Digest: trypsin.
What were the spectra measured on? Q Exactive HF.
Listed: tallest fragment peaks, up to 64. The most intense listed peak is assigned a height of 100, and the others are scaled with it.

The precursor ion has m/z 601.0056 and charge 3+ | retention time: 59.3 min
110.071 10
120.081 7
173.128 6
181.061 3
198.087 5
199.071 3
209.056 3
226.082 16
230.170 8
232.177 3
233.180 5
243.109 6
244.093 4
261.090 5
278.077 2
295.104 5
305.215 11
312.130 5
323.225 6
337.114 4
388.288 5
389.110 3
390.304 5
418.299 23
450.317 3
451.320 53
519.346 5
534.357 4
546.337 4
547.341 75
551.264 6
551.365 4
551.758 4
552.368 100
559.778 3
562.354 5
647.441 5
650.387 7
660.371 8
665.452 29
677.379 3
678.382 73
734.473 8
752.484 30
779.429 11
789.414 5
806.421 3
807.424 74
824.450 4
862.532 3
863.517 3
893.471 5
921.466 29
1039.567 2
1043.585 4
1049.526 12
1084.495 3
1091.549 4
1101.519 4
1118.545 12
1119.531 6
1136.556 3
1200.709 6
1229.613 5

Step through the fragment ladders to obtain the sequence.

The precursor's neutral mass is 1799.995 Da, given m/z 601.0056 and charge 3+.

The y ladder begins at 19.018 (water plus a proton) and is read from the C-terminus:
y1 451.320: +432.302 = K(+304.21)
y2 552.368: +101.048 = T
y3 665.452: +113.084 = L/I
y4 752.484: +87.032 = S
The gap from the last y ion to the whole peptide (MH+) is 1048.52, which corresponds to a gap, left open

b ladder from the N-terminus, baseline proton = 1.007:
b1 418.299: +417.292 = L/I with the terminal +304.21
b2 547.341: +129.042 = E
b3 678.382: +131.041 = M
b4 807.424: +129.042 = E
b5 921.466: +114.042 = N
b6 1049.526: +128.060 = Q
b7 1136.556: +87.030 = S
What is left from the last b ion to MH+ less water: 646.44 = a gap, left open

(tmtpro)-LEMENQSLTK(tmtpro) matches; calculated mass 1799.995 Da. These steps cannot tell L from I.

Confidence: secure, 99%
Ion assignments: 226.082 = internal EN-H2O, 243.109 = internal NQ, 244.093 = internal EN, 261.090 = internal EM, 305.215 = cleaved tag, 390.304 = a1, 418.299 = b1, 451.320 = y1, 519.346 = a2, 534.357 = y2-H2O, 547.341 = b2, 552.368 = y2, 647.441 = y3-H2O, 650.387 = a3, 660.371 = b3-H2O, 665.452 = y3, 678.382 = b3, 734.473 = y4-H2O, 752.484 = y4, 779.429 = a4, 789.414 = b4-H2O, 807.424 = b4, 862.532 = y5-H2O, 863.517 = y5-NH3, 893.471 = a5, 921.466 = b5, 1049.526 = b6, 1118.545 = b7-H2O, 1119.531 = b7-NH3, 1136.556 = b7